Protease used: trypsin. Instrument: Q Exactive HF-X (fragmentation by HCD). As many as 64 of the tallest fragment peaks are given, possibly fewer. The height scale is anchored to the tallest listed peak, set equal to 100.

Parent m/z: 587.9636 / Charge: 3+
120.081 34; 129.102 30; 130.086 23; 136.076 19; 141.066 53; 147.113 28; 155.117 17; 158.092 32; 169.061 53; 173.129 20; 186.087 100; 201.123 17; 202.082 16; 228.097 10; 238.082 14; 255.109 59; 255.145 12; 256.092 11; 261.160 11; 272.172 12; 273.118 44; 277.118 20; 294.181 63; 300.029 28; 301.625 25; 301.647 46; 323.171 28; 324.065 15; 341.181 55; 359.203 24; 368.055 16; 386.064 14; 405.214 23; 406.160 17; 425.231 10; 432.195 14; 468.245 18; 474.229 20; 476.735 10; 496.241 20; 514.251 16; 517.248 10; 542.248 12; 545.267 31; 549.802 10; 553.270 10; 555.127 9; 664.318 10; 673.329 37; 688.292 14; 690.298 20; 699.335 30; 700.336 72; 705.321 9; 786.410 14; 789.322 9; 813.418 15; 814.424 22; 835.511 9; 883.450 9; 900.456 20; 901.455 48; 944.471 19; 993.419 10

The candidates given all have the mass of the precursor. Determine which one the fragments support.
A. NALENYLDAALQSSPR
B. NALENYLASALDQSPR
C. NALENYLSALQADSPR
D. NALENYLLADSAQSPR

C: NALENYLSALQADSPR. Ion matches (b and y): 6 for A, 8 for B, 10 for C and 7 for D.

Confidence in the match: high
Fragment ions: 136.076 [imm. Y], 158.092 [a2], 169.061 [b2-NH3], 186.087 [b2], 255.145 [y2-NH3], 272.172 [y2], 359.203 [y3], 474.229 [y4], 542.248 [b5], 545.267 [y5], 673.329 [y6], 688.292 [b6-NH3], 705.321 [b6], 786.410 [y7], 944.471 [y9]